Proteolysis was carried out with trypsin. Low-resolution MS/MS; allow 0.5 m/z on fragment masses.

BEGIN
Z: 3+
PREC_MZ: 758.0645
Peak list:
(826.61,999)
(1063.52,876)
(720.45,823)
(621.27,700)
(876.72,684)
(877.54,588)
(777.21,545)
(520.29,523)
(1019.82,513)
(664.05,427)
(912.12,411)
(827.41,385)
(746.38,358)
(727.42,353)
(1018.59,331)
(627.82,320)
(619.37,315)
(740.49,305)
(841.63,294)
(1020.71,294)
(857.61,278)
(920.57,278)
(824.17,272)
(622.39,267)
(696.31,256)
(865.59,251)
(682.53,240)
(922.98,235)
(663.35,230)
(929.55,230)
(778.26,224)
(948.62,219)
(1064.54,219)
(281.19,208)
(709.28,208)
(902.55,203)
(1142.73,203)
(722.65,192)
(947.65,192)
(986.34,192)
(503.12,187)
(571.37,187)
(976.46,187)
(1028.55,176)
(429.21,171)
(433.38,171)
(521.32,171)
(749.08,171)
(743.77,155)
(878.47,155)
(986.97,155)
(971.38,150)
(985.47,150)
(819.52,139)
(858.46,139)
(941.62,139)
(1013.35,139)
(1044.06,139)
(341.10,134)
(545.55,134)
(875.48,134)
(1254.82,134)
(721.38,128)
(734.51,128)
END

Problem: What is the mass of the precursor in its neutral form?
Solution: 2271.172 Da, calculated as (m/z − 1.00728) × 3.

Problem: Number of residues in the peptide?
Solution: A total of 23 residues.

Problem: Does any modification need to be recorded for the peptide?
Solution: Negative.

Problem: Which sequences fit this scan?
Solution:
  DALENSNIAVNIAAGVVTSQASK [99%]

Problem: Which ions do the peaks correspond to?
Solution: [(429.21, "b4+"), (433.38, "y4+"), (520.29, "y5+"), (521.32, "y5+ 13C"), (571.37, "b11++"), (621.27, "y6+"), (622.39, "y6+ 13C"), (627.82, "b12++"), (663.35, "b13++"), (720.45, "y7+"), (721.38, "y7+ 13C"), (727.42, "b15++"), (777.21, "b16++"), (819.52, "y8+"), (826.61, "b17++"), (857.61, "b8+"), (858.46, "b8+ 13C"), (865.59, "y18++"), (876.72, "y9+ or b18++"), (920.57, "b19++"), (922.98, "y19++"), (929.55, "y10-H2O+"), (947.65, "y10+"), (986.97, "y20++"), (1018.59, "y11+"), (1019.82, "b21++"), (1044.06, "y21++"), (1063.52, "b22++"), (1254.82, "b12+")]

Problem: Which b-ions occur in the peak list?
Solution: b4, b8, b11, b12, b13, b15, b16, b17, b19, b21 and b22.